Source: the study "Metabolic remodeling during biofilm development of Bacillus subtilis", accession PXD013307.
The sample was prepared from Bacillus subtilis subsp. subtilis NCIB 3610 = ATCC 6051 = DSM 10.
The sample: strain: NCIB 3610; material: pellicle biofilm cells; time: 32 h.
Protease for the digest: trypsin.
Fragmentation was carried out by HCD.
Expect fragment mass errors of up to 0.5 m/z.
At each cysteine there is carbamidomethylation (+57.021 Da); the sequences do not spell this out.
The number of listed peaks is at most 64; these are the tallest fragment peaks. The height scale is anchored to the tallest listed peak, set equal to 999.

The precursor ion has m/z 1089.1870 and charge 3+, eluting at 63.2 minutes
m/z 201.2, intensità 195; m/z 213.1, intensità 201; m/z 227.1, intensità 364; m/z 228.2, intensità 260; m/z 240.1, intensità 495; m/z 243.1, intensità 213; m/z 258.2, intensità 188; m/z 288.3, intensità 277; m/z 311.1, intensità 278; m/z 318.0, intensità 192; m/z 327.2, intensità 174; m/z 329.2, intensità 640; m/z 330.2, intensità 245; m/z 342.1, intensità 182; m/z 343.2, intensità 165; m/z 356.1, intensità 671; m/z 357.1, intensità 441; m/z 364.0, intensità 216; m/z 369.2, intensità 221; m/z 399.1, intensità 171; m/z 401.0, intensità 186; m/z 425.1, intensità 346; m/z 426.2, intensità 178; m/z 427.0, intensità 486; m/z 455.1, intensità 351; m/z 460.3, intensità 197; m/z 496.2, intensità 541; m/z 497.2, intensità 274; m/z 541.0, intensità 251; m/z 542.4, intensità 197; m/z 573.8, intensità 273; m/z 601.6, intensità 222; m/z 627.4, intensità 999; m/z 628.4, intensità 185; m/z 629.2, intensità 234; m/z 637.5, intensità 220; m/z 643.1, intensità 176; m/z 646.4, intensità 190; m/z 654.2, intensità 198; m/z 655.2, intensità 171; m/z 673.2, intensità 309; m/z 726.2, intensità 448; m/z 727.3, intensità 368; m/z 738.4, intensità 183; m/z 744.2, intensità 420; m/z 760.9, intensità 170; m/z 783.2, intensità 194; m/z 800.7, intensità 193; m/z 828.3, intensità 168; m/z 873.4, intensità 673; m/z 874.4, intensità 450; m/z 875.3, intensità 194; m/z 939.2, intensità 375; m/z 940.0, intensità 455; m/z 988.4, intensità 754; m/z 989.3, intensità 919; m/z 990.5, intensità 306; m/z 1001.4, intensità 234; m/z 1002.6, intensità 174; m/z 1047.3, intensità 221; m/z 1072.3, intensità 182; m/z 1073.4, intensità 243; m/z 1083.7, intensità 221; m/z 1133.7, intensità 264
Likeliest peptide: EKAPDIEFAATTDPEEAFTDVDFVMAHIR, 99%
Mods: none
Chemical formula: C145H217N35O49S
Calculated monoisotopic mass: 3264.5285 Da
Matched intensity: 41%
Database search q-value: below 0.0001
Precursor neutral mass: 3264.539 Da
Residues the ladder does not order: E1-K2, P4-D5, F8-A9, T12-D13, E15-V21, I28-R29
Ions assigned: 258.2 is b2; 288.3 is y2; 311.1 is b3-H2O; 329.2 is b3; 425.1 is y3; 496.2 is y4; 541.0 is b5; 627.4 is y5; 628.4 is y5 13C; 654.2 is b6; 726.2 is y6; 744.2 is b14^2; 783.2 is b7; 873.4 is y7; 874.4 is y7 13C; 939.2 is y16^2; 988.4 is y8; 1001.4 is b9; 1002.6 is b9 13C; 1047.3 is y18^2; 1072.3 is b10